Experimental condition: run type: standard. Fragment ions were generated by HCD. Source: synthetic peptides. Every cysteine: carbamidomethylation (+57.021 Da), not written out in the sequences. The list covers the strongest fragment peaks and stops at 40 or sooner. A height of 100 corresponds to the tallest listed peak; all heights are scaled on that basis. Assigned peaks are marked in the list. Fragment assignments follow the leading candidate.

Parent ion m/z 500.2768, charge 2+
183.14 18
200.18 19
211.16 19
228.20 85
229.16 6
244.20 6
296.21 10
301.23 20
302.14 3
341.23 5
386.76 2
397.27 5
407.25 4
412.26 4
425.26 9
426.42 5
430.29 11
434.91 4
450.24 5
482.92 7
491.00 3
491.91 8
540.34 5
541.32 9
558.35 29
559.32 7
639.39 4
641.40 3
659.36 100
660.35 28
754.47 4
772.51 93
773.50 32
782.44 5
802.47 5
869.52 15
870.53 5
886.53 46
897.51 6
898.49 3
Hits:
#1 LNITQEGPK | tentative